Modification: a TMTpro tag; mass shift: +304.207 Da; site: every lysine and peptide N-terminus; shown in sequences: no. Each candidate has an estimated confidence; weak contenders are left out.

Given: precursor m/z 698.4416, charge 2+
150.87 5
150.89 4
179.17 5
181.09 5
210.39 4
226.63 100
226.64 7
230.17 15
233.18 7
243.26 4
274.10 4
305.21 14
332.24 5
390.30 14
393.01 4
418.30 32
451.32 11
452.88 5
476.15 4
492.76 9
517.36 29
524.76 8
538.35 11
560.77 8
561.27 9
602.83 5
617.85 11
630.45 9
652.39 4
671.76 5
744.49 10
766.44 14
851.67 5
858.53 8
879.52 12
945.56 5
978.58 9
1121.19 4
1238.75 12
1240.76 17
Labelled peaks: [(451.32, "y(1)"), (538.35, "y(2)"), (652.39, "y(3)"), (766.44, "y(4)"), (879.52, "y(5)"), (978.58, "y(6)"), (418.30, "b(1)"), (517.36, "b(2)"), (630.45, "b(3)"), (744.49, "b(4)"), (858.53, "b(5)"), (945.56, "b(6)"), (390.30, "a(1)"), (305.21, "intact tag")]
Leading candidate: LVLNNSK, high
Formula: C50[13C]14H112N12[15N]4O17; Bond coverage: 6 of 6; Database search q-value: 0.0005; Observed mass: 1394.869 Da

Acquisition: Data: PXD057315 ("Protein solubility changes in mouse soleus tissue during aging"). Species sampled: Mus musculus. Sample conditions: run type: fraction series; material: soleus muscle; fraction: 30. Proteins were cut into peptides with trypsin. For these measurements the instrument was Orbitrap Exploris 480 and fragmentation was done by HCD.